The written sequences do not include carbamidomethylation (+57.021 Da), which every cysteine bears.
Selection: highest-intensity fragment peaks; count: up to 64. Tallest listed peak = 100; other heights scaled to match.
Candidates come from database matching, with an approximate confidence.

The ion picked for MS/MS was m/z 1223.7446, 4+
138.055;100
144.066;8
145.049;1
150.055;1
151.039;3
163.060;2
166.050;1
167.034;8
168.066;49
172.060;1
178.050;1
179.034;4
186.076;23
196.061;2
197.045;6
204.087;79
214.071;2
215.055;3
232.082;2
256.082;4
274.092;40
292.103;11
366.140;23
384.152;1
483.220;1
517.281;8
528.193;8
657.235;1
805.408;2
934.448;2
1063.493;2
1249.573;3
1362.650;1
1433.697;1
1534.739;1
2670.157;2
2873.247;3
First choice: ESQGVCNETMTALWEECKPCLK plus an N-glycan near 2222 Da; its composition is open
P(correct): 0.90
Lower-ranked matches: none close
Labelled peaks: HexNAc fragment oxonium (138.06) | HexNAc oxonium (204.09) | HexNAc-2H2O oxonium (168.07) | NeuAc-H2O oxonium (274.09) | HexHexNAc oxonium (366.14) | HexNAc-H2O oxonium (186.08) | NeuAc oxonium (292.10) | y(4)+ (517.28) | Hex2HexNAc oxonium (528.19) | HexNAc fragment oxonium (144.07) | y(9)+ (1249.57) | Y1+ (2873.25) | y(8)+ (1063.49) | y(7)+ (934.45) | y(6)+ (805.41) | Y0+ (2670.16) | y(10)+ (1362.65) | y(12)+ (1534.74) | y(11)+ (1433.70) | HexHexNAcNeuAc oxonium (657.24) | b(4)-H2O+ (384.15) | b(5)-H2O+ (483.22)

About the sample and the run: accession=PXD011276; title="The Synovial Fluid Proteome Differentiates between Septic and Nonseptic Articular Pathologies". Sample from Equus caballus. Sample conditions: material: synovial fluid; health: healthy; collection: post mortem, abattoir; extract: ProteoMiner low-abundance protein enrichment, on-bead tryptic digest. Enzyme: trypsin. Run on Q Exactive.